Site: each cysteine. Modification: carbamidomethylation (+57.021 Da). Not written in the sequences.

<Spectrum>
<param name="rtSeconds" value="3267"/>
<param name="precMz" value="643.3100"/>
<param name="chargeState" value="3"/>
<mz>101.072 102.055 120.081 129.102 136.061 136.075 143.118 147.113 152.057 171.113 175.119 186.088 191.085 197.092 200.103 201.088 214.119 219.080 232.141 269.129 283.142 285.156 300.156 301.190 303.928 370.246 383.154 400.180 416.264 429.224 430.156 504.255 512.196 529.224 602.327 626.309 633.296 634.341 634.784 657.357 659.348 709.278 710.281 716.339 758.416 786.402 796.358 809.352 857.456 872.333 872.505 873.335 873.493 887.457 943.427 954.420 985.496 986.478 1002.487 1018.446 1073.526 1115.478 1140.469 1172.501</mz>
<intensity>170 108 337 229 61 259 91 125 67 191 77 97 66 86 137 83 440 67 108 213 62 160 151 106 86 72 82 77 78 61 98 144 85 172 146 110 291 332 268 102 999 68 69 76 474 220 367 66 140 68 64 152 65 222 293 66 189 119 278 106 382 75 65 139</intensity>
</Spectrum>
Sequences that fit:
1) KAAVSEAEAQFYEQNSR	99%
Error: +0.5 ppm
Explained intensity: 26%
Cleavages seen: 9 of 16
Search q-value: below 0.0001
Protein: Alpha-N-acetylglucosaminidase (Naglu, O88325)
Protein positions: 625-641
Precursor neutral mass: 1926.908 Da
Fragment assignments: y1 +R (175.119), y4 +QNS (504.255), y5 +E (633.296), y6 +Y (796.358), y7 +F (943.427), b4 (370.246), b7 +SEA (657.357), b8 +E (786.402), b9^2 +A (429.224), b10 +Q (985.496), imm(Q) (101.072), imm(E) (102.055), imm(F) (120.081), imm(Y) (136.075)
Probably mixed in: VNADEVGGEALGR/2 at m/z 643.82, with b2 (214.119), y2 (232.141), b3 (285.156), y4 (416.264), b5 (529.224), y6 (602.327), y7 (659.348), y8 (758.416), y9 (887.457), y10 (1002.487), y11 (1073.526)

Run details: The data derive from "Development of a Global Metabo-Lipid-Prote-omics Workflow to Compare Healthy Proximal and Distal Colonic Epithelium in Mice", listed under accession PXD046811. The sample analysed here came from Mus musculus. Protease for the digest: trypsin. Fragment spectra were generated by HCD and measured on Q Exactive HF-X.